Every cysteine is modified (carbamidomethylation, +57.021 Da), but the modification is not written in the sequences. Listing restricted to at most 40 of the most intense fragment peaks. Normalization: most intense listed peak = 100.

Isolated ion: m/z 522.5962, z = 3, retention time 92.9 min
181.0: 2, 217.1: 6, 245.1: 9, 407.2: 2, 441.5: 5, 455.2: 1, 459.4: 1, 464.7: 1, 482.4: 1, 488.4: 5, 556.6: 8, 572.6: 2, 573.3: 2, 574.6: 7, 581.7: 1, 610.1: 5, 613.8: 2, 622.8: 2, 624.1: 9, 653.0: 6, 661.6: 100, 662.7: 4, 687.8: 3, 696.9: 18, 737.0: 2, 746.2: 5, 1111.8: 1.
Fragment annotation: 556.6 (y10++); 661.6 (y12++); 441.5 (y12+++); 245.1 (b2); 455.2 (b4); 746.2 (b13++); 217.1 (a2)
Proposed sequence: DEPIPSLHHAFFVG
Est. probability: 90%
Not ruled out: nothing close
Mods: none
Cleavages seen: 3 of 13
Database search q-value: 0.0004
Protein: L-2-aminoadipate reductase (lys1, P40976)
Position in protein: 567-580
Organism: Schizosaccharomyces pombe
Observed mass: 1564.767 Da

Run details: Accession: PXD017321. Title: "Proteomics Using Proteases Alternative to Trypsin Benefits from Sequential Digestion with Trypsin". Source organism: Schizosaccharomyces pombe OY26. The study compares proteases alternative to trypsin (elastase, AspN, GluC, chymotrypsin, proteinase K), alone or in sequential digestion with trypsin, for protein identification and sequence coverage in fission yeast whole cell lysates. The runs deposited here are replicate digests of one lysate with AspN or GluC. Experimental condition: strain: oy26; material: whole cell lysate; extract: in-gel digest with AspN. Cleaved with Asp-N. Mass spectrometer LTQ Orbitrap Elite, fragmentation CID. The fragment scans are low resolution (about ±0.5 m/z).